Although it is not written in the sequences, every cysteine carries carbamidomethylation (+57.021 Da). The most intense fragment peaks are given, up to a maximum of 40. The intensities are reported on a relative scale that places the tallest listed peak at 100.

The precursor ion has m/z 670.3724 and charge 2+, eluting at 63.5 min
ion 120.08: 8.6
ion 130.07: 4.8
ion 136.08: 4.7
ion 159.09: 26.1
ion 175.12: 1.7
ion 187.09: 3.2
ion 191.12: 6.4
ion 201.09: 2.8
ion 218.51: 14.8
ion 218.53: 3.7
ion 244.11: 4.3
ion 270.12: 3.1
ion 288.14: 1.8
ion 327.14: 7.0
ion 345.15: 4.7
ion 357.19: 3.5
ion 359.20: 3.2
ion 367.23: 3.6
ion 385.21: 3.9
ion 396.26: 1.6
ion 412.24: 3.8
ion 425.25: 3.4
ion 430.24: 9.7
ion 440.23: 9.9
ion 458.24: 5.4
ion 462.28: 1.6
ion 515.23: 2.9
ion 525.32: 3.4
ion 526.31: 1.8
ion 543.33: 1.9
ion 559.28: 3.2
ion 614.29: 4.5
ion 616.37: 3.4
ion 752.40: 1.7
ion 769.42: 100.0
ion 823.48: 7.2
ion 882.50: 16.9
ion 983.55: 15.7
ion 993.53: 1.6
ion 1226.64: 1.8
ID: LGWTLPIEASPR
Confidence: 99%
PTMs: none
Formula: C62H98N16O17
Theoretical neutral mass: 1338.7296 Da
Error: +0.5 ppm
Intensity explained: 72%
Cleavages seen: 8 of 11
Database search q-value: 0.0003
Fragment assignments: 769.42 (y(7)), 159.09 (Imm-W), 882.50 (y(8)), 983.55 (y(9)), 440.23 (b(4)-H2O), 430.24 (y(4)), 327.14 (int. GWT-H2O), 458.24 (b(4)), 345.15 (int. GWT), 244.11 (int. GW), 385.21 (y(7) 2+), 357.19 (b(3)), 359.20 (y(3)), 559.28 (y(5)), 270.12 (int. WT-H2O), 201.09 (int. EA), 1226.64 (y(11)), 288.14 (int. WT), 752.40 (y(7)-NH3), 175.12 (y(1))

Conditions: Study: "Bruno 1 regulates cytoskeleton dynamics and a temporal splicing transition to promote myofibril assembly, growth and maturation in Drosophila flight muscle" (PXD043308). The sample comes from Drosophila melanogaster. Recorded for this sample: material: flight muscle. The protein sample was treated with trypsin for digestion. Tandem mass spectra were obtained on Q Exactive HF by means of HCD fragmentation.